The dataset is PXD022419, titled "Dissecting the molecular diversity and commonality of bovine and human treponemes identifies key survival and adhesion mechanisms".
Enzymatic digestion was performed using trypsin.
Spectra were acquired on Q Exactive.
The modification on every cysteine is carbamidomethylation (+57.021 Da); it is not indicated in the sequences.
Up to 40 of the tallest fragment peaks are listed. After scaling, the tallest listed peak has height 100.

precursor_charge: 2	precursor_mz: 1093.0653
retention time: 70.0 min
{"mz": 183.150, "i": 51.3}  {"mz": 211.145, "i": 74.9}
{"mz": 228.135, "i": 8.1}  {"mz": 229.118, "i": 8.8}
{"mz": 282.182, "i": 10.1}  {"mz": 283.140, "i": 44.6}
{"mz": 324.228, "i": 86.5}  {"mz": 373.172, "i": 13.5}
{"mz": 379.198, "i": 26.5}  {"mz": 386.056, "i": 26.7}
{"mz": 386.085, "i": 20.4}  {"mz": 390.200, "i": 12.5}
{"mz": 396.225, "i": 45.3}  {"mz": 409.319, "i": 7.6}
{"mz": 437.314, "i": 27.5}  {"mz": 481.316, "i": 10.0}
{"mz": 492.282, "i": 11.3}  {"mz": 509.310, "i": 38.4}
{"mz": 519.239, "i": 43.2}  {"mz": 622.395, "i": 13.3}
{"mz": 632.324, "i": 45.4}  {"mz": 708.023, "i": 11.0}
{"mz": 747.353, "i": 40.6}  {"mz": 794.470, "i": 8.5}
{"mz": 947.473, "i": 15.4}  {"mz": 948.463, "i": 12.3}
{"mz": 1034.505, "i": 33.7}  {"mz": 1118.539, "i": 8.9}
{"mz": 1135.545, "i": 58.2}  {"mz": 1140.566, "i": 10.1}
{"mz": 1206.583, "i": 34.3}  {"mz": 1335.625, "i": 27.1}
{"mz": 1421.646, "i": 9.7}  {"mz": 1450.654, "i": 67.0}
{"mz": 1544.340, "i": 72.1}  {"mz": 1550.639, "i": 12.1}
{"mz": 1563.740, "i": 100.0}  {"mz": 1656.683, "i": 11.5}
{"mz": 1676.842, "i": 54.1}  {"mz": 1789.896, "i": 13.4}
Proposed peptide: NAPIIILDEATSSIDIENEK
Conf.: 0.99
Other contenders: none close
Mods: none
Formula: C94H157N23O36
Precursor error: -0.1 ppm
Explained intensity: 83%
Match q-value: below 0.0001
Order not fixed by the main ion series: N1-P3, S13-I14, N18-K20
Peak identities: y(14) = 1563.740; PII internal = 324.228; PI internal = 211.145; y(13) = 1450.654; y(10) = 1135.545; y(15) = 1676.842; PI-CO internal = 183.150; y(5) = 632.324; b(4) = 396.225; b(3) = 283.140; y(4) = 519.239; y(6) = 747.353; b(5) = 509.310; y(11) = 1206.583; y(9) = 1034.505; PIII internal = 437.314; y(12) = 1335.625; b(4)-NH3 = 379.198; y(8) = 947.473; y(3)-NH3 = 373.172; y(16) = 1789.896; b(6) = 622.395; y(3) = 390.200; b(5)-NH3 = 492.282; API internal = 282.182; a(5) = 481.316; y(10)-NH3 = 1118.539; LD internal = 229.118